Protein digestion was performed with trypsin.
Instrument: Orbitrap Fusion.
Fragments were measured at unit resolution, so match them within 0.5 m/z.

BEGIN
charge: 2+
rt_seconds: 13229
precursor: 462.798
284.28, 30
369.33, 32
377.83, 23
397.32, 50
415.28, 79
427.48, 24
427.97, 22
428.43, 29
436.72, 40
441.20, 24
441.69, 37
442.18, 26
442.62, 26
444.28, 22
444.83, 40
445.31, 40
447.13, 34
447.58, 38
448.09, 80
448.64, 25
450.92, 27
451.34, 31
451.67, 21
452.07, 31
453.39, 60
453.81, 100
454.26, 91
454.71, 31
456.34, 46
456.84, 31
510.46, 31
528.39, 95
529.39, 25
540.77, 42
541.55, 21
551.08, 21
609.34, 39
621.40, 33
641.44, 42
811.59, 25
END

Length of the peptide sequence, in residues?
Number of residues: 10.

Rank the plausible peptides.
IGLLIGPGGK - secure

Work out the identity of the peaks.
m/z 284.28: b3
m/z 377.83: y8++
m/z 397.32: b4
m/z 415.28: y5
m/z 453.81: prec-H2O++
m/z 510.46: b5
m/z 528.39: y6
m/z 529.39: y6 13C
m/z 641.44: y7
m/z 811.59: y9

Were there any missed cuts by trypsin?
No missed sites.

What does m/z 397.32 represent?
m/z 397.32 represents b4, namely the first 4 residues (IGLL), charge 1+.

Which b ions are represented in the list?
b3, b4 and b5.